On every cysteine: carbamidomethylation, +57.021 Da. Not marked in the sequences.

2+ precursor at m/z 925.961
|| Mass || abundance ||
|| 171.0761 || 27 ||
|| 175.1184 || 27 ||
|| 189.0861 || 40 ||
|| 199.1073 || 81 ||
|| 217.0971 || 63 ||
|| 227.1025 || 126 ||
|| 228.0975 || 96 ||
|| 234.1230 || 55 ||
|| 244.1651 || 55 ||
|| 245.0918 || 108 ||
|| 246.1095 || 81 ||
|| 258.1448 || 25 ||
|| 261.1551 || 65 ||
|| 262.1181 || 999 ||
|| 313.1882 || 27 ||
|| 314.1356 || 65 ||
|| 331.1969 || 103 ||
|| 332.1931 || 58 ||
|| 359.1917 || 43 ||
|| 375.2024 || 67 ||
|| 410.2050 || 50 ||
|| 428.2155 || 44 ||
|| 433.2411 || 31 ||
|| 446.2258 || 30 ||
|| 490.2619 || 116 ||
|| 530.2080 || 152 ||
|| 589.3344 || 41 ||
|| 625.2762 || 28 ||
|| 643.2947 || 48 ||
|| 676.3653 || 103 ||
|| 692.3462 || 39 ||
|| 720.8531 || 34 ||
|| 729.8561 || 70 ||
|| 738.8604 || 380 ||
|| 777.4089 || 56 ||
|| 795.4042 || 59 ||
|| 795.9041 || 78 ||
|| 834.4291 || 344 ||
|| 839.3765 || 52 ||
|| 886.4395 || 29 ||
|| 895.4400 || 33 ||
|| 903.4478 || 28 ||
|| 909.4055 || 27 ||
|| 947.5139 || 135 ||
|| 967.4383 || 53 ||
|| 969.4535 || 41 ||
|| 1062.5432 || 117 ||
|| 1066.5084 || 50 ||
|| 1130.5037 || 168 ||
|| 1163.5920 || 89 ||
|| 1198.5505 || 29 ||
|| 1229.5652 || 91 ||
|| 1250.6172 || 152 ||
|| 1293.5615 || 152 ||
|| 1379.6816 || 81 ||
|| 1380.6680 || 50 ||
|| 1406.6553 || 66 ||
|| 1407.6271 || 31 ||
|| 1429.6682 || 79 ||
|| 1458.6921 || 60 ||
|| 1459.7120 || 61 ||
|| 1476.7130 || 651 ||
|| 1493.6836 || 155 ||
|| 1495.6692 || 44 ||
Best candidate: FNIPESTDIGTSVGTAGGK
Conf.: 99%
Close rivals: none found
Calculated monoisotopic mass: 1849.9058 Da
Bond coverage: 15 of 18
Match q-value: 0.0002
Source protein: Respiratory burst oxidase homolog (NbrbohB, Q84KK7)
Residues: 47-65
Neutral mass: 1849.907 Da
Fragment ions:
- PE-CO internal, 199.1073
- PE internal, 227.1025
- a2, 234.1230
- b2-NH3, 245.0918
- VGT internal, 258.1448
- y3, 261.1551
- b2, 262.1181
- PES internal, 314.1356
- y4, 332.1931
- b3, 375.2024
- y5, 433.2411
- y6, 490.2619
- PESTD internal, 530.2080
- y7, 589.3344
- PESTDI internal, 643.2947
- y8, 676.3653
- y16-H2O(2+), 729.8561
- y16(2+), 738.8604
- y9, 777.4089
- y17(2+), 795.4042
- y17(2+) M+1, 795.9041
- y10, 834.4291
- y11, 947.5139
- y12, 1062.5432
- y13, 1163.5920
- y14, 1250.6172
- y15, 1379.6816
- y16-H2O, 1458.6921
- y16, 1476.7130
Another precursor seems to contribute: STGISLYYQM(ox)TDESLK/2 at m/z 926.44, with b2 189.0861, b3 246.1095, b4 359.1917, b5 446.2258, y6 692.3462, y7 839.3765, y8 967.4383, y9 1130.5037, y10 1293.5615, y11 1406.6553, y12 1493.6836

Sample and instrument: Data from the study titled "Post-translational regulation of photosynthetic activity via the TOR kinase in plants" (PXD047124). Species sampled: Nicotiana benthamiana. Proteins were proteolysed with trypsin. Peptides were fragmented with HCD and the spectra were recorded on Q Exactive.